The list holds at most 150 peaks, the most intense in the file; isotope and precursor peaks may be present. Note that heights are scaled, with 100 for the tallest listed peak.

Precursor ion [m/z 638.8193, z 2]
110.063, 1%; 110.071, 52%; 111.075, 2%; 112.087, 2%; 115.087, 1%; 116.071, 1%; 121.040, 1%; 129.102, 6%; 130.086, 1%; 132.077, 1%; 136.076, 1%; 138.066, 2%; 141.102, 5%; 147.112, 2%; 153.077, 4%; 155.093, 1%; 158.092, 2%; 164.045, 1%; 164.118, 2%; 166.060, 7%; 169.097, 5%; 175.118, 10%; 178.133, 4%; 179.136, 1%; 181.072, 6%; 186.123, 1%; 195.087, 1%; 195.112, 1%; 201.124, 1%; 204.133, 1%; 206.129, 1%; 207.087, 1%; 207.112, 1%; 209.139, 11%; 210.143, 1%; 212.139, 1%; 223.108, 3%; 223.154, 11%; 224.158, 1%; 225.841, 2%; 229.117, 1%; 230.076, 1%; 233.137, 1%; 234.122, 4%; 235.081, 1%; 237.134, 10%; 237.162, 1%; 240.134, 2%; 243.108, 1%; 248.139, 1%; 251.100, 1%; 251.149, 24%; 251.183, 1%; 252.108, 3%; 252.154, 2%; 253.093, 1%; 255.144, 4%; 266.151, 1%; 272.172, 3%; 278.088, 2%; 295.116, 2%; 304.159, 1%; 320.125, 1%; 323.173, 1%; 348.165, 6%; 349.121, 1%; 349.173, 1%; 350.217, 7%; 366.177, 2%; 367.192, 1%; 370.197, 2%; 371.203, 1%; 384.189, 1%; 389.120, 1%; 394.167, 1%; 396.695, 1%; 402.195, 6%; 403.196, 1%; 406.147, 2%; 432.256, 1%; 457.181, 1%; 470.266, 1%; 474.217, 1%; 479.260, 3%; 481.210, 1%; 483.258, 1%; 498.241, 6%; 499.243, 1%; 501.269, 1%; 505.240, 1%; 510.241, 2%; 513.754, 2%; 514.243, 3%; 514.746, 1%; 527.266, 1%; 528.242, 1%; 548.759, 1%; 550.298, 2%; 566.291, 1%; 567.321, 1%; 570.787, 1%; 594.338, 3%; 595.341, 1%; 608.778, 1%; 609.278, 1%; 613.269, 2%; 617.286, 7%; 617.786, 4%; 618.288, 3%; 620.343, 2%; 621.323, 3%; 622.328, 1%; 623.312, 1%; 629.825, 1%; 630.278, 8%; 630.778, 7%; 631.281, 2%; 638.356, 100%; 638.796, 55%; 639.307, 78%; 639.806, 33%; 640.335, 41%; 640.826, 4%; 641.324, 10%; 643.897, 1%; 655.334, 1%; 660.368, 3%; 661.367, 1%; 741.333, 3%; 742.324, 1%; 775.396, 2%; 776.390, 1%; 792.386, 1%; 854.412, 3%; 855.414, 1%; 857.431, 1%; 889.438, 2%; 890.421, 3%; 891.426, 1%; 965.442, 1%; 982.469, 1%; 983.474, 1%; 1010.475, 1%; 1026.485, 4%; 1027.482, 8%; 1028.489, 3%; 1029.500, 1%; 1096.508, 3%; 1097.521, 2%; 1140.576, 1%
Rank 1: HLHNDVEKER
Confidence in the match: 99%
PTMs: none | Explained intensity: 19% | Cleavages seen: 7 of 9 | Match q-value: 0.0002 | Protein's organism: Homo sapiens | Precursor neutral mass: 1275.624 Da
Labelled peaks:
mz,ion
110.07,immonium H
111.08,immonium H M+1
112.09,immonium R-NH3
158.09,y1-NH3
175.12,y1
223.15,a2
224.16,a2 M+1
233.14,b2-H2O
251.15,b2
252.15,b2 M+1
304.16,y2
370.20,b3-H2O
371.20,b3-H2O M+1
432.26,y3
505.24,y8-NH3++
513.75,y8++
617.29,b5
618.29,b5 M+1
629.83,precursor-H2O++
660.37,y5
661.37,y5 M+1
775.40,y6
889.44,y7
1026.49,y8

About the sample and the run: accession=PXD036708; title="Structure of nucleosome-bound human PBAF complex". The sample under study is from Homo sapiens. Sample details: strain: Expi293F; material: purified recombinant PBAF complex bound to acetylated nucleosome; treatment: DSS cross-linking with ADP-BeF3. The proteins underwent trypsin digestion. Setup: Q Exactive, HCD.